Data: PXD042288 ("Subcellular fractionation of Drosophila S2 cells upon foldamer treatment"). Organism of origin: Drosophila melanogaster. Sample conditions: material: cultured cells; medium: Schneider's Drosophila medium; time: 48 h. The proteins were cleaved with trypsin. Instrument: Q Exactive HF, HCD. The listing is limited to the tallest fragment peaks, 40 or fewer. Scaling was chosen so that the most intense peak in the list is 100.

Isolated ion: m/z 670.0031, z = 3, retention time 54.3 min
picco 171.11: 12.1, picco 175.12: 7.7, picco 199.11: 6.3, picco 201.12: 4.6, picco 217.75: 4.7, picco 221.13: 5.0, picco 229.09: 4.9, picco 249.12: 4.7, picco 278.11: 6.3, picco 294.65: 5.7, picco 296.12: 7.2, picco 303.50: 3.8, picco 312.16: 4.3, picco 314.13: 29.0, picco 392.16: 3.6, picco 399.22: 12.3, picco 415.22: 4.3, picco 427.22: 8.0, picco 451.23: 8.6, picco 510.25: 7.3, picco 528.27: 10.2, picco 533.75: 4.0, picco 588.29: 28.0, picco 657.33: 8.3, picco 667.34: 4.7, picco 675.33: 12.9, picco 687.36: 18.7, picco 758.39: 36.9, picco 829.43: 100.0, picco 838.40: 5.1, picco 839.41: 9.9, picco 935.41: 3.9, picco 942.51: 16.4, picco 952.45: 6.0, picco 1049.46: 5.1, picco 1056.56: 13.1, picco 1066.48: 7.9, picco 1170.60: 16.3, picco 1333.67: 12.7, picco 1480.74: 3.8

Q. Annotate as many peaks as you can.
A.
175.12: y1
451.23: y3
588.29: y4
294.65: y4 2+
687.36: y5
758.39: y6
829.43: y7
415.22: y7 2+
942.51: y8
1056.56: y9
1170.60: y10
1333.67: y11
667.34: y11 2+
1480.74: y12
199.11: b2
314.13: b3
427.22: b4
528.27: b5
675.33: b6
838.40: b7
952.45: b8
1066.48: b9
839.41: y14-NH3 2+
296.12: b3-H2O
510.25: b5-H2O
657.33: b6-H2O
935.41: b8-NH3
1049.46: b9-NH3
171.11: a2
399.22: a4
221.13: int. TF-CO
229.09: int. NN
249.12: int. TF
278.11: int. YN
392.16: int. YNN

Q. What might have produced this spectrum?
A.
#1 PTDITFYNNIAAVHFER	99%

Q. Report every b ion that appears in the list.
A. b2, b3, b4, b5, b6, b7, b8 and b9.

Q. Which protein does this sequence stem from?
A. Stress-induced-phosphoprotein 1 (Stip1, Q9VPN5), residues 206 to 222.